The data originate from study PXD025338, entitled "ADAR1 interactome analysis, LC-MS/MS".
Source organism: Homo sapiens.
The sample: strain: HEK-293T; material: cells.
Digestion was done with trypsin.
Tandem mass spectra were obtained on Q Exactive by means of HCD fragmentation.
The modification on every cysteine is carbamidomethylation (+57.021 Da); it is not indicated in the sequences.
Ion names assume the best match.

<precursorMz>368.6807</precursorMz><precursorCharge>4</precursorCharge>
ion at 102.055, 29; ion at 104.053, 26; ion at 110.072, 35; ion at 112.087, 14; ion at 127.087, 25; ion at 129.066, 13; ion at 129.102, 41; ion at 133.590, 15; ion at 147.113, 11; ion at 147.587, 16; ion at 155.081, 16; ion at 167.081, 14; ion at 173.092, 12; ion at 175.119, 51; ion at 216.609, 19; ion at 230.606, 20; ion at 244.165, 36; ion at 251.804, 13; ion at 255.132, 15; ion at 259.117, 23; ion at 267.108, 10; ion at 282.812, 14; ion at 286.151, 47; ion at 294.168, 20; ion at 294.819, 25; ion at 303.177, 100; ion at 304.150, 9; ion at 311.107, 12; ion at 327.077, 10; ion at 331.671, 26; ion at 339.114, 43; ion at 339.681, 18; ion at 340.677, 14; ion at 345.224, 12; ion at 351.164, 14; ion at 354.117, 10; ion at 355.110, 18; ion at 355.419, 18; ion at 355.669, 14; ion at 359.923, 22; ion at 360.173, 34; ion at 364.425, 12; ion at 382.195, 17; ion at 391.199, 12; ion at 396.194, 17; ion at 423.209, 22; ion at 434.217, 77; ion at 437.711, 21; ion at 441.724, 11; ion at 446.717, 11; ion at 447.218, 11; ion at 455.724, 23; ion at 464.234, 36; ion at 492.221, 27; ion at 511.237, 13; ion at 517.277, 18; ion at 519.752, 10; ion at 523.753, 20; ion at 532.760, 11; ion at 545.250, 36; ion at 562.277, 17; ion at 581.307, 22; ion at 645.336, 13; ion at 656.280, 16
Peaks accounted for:
imm E	102.055
imm M	104.053
imm H	110.072
imm R-NH3	112.087
b2++	147.587
y1+	175.119
internal HE	267.108
y2-NH3+	286.151
b2+	294.168
y2+	303.177
b7+++	304.150
b5-H2O++	331.671
b5++	340.677
prec-NH3++++	364.425
b6-H2O++	382.195
b6++	391.199
b3+	423.209
y3+	434.217
b7-H2O++	446.717
b7-H2O++ 13C	447.218
b7++	455.724
b8-NH3++	511.237
b8++	519.752
y4-NH3+	545.250
y4+	562.277
Best hit: RHEKETEQMQR (confident, 99%)
Calculated mass: 1470.6998 Da
Source protein: STE20-like serine/threonine-protein kinase (SLK, Q9H2G2)